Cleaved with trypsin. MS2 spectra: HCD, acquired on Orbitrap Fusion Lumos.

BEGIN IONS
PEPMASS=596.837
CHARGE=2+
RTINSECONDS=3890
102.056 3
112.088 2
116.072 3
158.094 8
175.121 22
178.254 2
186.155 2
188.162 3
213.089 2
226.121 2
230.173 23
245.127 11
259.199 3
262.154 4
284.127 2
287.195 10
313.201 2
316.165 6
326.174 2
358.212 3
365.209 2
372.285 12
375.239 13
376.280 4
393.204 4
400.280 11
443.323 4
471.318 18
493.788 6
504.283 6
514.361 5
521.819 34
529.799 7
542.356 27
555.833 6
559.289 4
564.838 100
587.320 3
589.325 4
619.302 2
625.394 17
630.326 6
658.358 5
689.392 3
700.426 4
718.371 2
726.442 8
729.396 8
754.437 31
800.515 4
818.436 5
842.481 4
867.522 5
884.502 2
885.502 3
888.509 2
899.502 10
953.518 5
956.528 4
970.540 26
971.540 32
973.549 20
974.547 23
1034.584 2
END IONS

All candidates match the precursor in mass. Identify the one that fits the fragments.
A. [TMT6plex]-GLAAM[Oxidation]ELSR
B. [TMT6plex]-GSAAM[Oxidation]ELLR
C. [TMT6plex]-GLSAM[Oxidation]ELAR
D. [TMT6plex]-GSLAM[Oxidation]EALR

A - [TMT6plex]-GLAAM[Oxidation]ELSR. Matches among the b and y ions: 10 for A, 2 for B, 3 for C and 2 for D.

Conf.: 99%
Peak identities: prec-CH4SO++ (564.838) | b6-CH4SO (754.437) | b4 (542.356) | cleaved tag (230.173) | y1 (175.121) | b3 (471.318) | b5-CH4SO (625.394) | y3 (375.239) | a2 (372.285) | b2 (400.280) | y2-NH3 (245.127) | b1 (287.195) | y1-NH3 (158.094) | y7-CH4SO (729.396) | y4 (504.283) | b7-CH4SO (867.522) | b6 (818.436) | y6-CH4SO (658.358) | a4 (514.361) | y8-CH4SO (842.481) | y2 (262.154) | a3 (443.323) | y3-NH3 (358.212) | y5-CH4SO (587.320) | b5 (689.392) | a1 (259.199) | immonium E (102.056) | immonium R-NH3 (112.088)